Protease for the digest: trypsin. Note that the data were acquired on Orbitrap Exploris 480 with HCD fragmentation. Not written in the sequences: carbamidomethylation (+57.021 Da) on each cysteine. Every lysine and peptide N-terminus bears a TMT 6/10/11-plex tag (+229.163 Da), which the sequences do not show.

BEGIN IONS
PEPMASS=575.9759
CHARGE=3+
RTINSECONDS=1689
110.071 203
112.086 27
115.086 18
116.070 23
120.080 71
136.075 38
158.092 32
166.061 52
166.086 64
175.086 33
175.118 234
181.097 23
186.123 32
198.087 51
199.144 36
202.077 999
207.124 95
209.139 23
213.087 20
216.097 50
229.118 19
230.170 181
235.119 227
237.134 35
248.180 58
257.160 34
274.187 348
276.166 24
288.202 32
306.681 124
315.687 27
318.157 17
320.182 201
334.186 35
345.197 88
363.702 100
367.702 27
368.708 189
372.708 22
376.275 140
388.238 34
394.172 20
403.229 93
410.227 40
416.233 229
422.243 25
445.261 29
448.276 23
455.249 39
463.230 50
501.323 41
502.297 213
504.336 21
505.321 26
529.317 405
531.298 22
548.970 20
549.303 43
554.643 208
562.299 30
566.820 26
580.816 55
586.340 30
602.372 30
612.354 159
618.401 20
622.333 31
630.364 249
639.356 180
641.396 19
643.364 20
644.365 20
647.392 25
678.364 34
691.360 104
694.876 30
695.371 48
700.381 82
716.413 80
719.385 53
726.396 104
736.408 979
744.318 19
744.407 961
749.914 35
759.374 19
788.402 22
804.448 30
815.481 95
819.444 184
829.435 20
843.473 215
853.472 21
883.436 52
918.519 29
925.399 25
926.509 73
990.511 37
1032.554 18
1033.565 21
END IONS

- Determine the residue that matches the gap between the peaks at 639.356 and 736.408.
  A gap of 97.052 fits proline (P), residue mass 97.053.

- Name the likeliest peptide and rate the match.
  DALTNVM(ox)PHVEVR, 99%

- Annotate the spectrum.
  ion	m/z
y6	736.408
b5	744.407
b3	529.317
y2	274.187
b4	630.364
y1	175.118
b2	416.233
internal PH	235.119
b6	843.473
y4	502.297
precursor-CH4SO+++	554.643
immonium H	110.071
y5++	320.182
y6++	368.708
y7-CH4SO	819.444
cleaved tag	230.170
y5	639.356
b4-H2O	612.354
b5-H2O	726.396
y12++	691.360
internal PH-CO	207.124
a6	815.481
y3	403.229
b1	345.197
a5	716.413
b7-CH4SO	926.509
y6-NH3	719.385
y7	883.436
internal TN-H2O	198.087
internal TN	216.097
internal PHVE	463.230
a3	501.323
b7	990.511
internal PHV	334.186
internal HV	237.134
a2	388.238
y2-NH3	257.160
y1-NH3	158.092
y5-NH3	622.333
a4	602.372
internal PHVEV	562.299
y8-CH4SO	918.519
immonium R-NH3	112.086
internal HV-CO	209.139
y9-CH4SO isotope	1033.565
internal VE	229.118
y9-CH4SO	1032.554

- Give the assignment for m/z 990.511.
  Ion b7 is the peak at m/z 990.511: the first 7 residues (DALTNVM), charge 1+.

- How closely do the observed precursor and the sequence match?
  Expected m/z 575.9767; deviation -1.4 ppm.